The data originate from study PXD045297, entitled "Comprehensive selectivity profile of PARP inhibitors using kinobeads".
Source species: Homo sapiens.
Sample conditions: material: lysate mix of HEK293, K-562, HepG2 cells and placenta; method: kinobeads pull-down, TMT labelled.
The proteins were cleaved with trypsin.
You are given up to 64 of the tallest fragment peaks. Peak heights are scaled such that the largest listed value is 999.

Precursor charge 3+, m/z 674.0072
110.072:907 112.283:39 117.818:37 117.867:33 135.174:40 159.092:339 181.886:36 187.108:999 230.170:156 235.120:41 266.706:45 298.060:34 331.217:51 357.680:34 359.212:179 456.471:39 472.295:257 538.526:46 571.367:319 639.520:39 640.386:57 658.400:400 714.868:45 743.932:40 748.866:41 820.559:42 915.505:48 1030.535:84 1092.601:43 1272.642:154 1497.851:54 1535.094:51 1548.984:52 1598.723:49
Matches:
- [TMT6plex]-ELVSWADGGQHSSIHPA (confidence 99%)
Modified residues: a TMT 6/10/11-plex tag on the N-terminus
Molecular formula: C86[13C]4H135N24[15N]O28
Matched intensity: 83%
Backbone bonds with an ion: 9 of 16
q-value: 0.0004
Measured neutral mass: 2019.000 Da
Specificity: one end was not made by the enzyme
Peak annotations: 110.072 -> immonium H | 159.092 -> immonium W | 187.108 -> y2 | 230.170 -> intact tag | 235.120 -> int(HP) | 331.217 -> a1 | 359.212 -> b1 | 472.295 -> b2 | 571.367 -> b3 | 640.386 -> b4-H2O | 658.400 -> b4 | 748.866 -> b12(2+) | 915.505 -> b6 | 1030.535 -> b7 | 1272.642 -> b10